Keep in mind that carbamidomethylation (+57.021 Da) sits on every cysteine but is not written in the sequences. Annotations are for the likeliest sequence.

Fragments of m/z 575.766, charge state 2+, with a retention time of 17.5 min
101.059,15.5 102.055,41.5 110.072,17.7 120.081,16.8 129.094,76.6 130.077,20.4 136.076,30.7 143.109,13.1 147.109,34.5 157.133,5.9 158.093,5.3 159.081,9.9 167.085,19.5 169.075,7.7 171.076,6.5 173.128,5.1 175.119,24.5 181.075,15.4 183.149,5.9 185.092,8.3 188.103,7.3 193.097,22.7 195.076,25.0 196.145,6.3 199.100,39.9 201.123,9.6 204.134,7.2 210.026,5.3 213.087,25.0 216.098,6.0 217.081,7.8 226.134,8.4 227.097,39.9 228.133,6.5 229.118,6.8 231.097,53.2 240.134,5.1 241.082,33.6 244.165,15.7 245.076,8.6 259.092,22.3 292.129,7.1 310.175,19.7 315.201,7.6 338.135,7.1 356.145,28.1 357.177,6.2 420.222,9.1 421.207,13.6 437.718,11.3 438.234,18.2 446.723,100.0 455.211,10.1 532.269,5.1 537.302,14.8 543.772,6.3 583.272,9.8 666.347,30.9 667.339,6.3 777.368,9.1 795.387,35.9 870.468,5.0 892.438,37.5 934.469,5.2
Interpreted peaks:
y2 310.18
y3 438.23
y4 537.30
y5 666.35
y6 795.39
y7 892.44
y7(2+) 446.72
b2 259.09
b3 356.15
y3-H2O 420.22
y3-NH3 421.21
y7-H2O(2+) 437.72
b2-H2O 241.08
b3-H2O 338.14
a1 102.06
a2 231.10
int. EV-CO 201.12
int. VQ 228.13
int. EV 229.12
int. QY 292.13
int. EVQ 357.18
int. PEEV 455.21
int. PEEVQ 583.27
immonium Y 136.08
Suggested sequence: EEPEEVQYK
Confidence in the match: confident, 99%
Protein match: Focadhesin (FOCAD, Q5VW36) | Organism: Homo sapiens

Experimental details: In terms of species, the sample is from Homo sapiens. Experimental condition: strain: U2OS; material: cells; genotype: stable expression of 3xFlag-tagged C3orf33; treatment: anti-Flag affinity purification; medium: DMEM high glucose with 10% FBS; extract: anti-Flag bead eluate (3xFlag peptide competition). The proteins had been digested by trypsin. The peptides were measured on Q Exactive.